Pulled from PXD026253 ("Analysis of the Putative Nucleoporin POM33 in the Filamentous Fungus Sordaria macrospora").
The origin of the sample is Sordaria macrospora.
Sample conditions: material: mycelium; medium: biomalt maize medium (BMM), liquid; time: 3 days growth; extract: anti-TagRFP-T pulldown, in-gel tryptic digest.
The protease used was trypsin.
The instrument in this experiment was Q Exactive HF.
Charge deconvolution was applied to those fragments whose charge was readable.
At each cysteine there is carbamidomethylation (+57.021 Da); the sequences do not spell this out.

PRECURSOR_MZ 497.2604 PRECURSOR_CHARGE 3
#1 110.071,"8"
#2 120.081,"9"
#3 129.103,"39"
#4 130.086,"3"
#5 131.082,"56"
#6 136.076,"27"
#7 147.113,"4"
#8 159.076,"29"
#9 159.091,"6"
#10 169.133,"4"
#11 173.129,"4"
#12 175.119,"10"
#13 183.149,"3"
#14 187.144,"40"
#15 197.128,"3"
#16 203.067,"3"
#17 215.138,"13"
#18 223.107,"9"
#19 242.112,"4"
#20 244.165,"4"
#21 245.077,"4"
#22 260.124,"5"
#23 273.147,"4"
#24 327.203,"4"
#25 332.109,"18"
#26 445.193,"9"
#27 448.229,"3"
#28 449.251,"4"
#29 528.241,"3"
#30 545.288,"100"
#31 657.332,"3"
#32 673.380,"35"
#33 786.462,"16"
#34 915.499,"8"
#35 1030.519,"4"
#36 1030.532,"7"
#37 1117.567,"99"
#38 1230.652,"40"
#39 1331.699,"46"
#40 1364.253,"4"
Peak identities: a2 at 131.082, b2 at 159.076, y1 at 175.119, int. TL-28 at 187.144, int. TL-18 at 197.128, int. SD at 203.067, int. TL at 215.138, b3-18 at 242.112, int. DE at 245.077, b3 at 260.124, y4^2+ at 273.147, int. SDE at 332.109, int. LSDE at 445.193, y3 at 448.229, y7-18^2+ at 449.251, y4 at 545.288, y5 at 673.380, y6 at 786.462, y7 at 915.499, y8 at 1030.532, y9 at 1117.567, y10 at 1230.652, y11 at 1331.699
Candidate: SATLSDEIKPICR
Conf.: 99%
Molecular formula: C62H108N18O22S | Calculated mass: 1488.7606 Da | Mass error: -0.8 ppm | Intensity explained: 80% | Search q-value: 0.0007 | Taxon: Sordaria macrospora | Residues whose order the peaks leave open: S1-A2, I11-C12